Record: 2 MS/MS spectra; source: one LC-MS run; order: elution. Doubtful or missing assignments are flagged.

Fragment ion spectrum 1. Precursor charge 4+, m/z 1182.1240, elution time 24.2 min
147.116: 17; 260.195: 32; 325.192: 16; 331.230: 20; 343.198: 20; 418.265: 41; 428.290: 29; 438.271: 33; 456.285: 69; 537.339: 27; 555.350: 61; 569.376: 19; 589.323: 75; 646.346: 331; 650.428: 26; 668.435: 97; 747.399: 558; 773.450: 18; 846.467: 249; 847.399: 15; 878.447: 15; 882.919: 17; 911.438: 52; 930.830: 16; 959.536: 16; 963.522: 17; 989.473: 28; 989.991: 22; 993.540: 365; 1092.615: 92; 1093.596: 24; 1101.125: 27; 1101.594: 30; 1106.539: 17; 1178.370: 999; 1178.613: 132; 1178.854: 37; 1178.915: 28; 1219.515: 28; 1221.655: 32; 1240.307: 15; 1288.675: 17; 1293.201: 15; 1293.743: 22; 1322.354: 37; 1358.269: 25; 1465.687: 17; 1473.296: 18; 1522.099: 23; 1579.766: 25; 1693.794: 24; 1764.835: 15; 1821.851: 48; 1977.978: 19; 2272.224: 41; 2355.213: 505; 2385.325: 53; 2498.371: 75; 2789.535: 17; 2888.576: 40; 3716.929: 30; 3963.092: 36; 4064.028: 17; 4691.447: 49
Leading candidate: no confident match

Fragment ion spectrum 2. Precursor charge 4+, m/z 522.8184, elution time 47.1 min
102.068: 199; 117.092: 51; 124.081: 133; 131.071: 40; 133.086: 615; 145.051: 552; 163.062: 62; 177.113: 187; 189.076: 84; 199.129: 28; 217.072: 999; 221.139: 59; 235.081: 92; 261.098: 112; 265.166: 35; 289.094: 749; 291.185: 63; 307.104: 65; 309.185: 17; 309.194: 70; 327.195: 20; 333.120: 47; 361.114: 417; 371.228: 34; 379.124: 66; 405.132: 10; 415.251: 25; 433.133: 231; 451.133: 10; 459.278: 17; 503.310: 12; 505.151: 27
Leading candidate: no reliable match

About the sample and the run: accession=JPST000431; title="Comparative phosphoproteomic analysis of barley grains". Digestion enzyme: trypsin. Tandem mass spectra were obtained on TripleTOF 5600.